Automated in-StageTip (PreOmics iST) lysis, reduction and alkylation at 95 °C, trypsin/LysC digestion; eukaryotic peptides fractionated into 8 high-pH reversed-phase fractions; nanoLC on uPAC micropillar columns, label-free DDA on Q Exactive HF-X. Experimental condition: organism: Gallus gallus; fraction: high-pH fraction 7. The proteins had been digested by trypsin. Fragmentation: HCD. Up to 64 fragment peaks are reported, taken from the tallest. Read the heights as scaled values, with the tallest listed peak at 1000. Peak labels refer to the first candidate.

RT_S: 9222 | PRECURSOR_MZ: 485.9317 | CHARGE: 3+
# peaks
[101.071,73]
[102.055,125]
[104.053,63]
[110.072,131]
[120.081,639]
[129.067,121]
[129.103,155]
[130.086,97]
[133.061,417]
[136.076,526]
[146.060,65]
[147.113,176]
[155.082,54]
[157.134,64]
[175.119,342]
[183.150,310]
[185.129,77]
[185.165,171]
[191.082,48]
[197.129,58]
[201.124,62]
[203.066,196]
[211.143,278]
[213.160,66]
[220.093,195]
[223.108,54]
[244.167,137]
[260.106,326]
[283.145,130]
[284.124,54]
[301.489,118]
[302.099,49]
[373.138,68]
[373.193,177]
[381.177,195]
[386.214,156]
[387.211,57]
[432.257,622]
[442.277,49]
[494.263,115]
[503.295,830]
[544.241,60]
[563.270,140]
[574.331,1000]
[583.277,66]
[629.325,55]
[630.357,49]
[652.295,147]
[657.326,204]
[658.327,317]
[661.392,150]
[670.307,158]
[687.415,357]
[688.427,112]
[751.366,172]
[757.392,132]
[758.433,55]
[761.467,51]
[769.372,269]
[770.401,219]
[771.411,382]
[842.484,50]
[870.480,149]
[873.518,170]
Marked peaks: 101.071: a2, 102.055: immonium E, 129.067: b2, 175.119: y1, 302.099: int(GED), 373.138: b4, 432.257: y4, 503.295: y5, 574.331: y6, 583.277: b6, 652.295: b7-H2O, 670.307: b7, 687.415: y7, 751.366: b8-H2O, 769.372: b8, 873.518: y9
Ranking:
1) AGEDPLSVLAAGTVR, confident, 99%
Error: +0.2 ppm | Explained intensity: 38% | Bonds covered: 9 of 14 | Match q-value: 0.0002 | Protein match: Sulfhydryl oxidase (QSOX2, A0A8V1AD29)